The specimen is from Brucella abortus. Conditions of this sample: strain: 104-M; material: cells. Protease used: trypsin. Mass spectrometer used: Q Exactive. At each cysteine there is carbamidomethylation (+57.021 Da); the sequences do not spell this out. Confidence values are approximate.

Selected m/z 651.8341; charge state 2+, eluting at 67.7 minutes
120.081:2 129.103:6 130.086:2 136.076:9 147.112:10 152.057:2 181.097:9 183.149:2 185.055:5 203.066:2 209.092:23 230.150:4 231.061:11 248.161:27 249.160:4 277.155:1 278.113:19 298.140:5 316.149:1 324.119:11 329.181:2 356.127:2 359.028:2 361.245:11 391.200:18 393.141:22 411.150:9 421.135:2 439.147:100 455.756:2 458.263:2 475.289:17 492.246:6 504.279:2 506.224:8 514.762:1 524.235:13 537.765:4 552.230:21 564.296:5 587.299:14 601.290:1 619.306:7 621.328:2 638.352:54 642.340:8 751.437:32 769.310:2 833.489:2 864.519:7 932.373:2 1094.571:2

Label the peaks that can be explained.
y1 +K 147.112, y2 +T 248.161, y3 +I 361.245, y4 +N 475.289, y5 +Y 638.352, y6 +I 751.437, y7 +L 864.519, y9 +DD 1094.571, b2 +[-17.0265]-QP 209.092, b3 +D 324.119, b4 +D 439.147, b5 +L 552.230, y1-18 129.103, y1-17 130.086, y2-18 230.150, y4-17 458.263, y5-17 621.328, b4-18 421.135, a2 181.097, a4 411.150, a5 524.235, internal-DD-28 203.066, internal-DD 231.061, internal-IY-28 249.160, internal-IY 277.155, internal-YN 278.113, internal-NIT 329.181, internal-IYN 391.200, internal-YNIT 492.246, internal-LIYN 504.279, Imm-Y 136.076

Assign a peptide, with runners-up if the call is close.
[-17.0265]-QPDDLIYNITK, probability 99%

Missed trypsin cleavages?
No missed sites.

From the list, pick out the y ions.
y1, y2, y3, y4, y5, y6, y7 and y9.